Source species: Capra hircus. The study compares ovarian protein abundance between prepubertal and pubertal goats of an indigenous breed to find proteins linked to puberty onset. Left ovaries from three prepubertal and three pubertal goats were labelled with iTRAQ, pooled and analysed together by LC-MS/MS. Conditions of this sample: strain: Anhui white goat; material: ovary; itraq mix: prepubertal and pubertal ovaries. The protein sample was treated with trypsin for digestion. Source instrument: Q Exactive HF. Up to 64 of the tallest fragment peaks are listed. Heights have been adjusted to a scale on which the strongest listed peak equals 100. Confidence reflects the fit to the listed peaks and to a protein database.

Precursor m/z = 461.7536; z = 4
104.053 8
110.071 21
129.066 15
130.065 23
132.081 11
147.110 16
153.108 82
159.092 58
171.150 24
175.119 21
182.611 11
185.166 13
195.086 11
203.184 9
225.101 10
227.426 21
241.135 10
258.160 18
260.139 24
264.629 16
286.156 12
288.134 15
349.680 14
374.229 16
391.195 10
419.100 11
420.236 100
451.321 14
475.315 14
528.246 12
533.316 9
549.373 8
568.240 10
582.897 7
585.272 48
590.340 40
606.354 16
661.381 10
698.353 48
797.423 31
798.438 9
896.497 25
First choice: [iTRAQ8plex]-DLGATWVVLGHSER (99%)
Formula: C75[13C]7H130N23[15N]O24
Theoretical neutral mass: 1842.9895 Da
Backbone bonds with an ion: 11 of 13
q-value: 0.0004
Precursor neutral mass: 1842.985 Da
Order taken from the database: T5-W6, S12-E13
Fragment ions: {"420.236": "b1", "159.092": "imm(W)", "698.353": "y6", "585.272": "y5", "590.340": "b3", "797.423": "y7", "896.497": "y8", "260.139": "int(TW-CO)", "175.119": "y1", "110.071": "imm(H)", "264.629": "y4++", "288.134": "int(TW)", "129.066": "int(GA)", "349.680": "y6++", "528.246": "y4", "286.156": "y2-H2O", "195.086": "int(GH)", "661.381": "b4", "391.195": "y3", "568.240": "y5-NH3", "533.316": "b2"}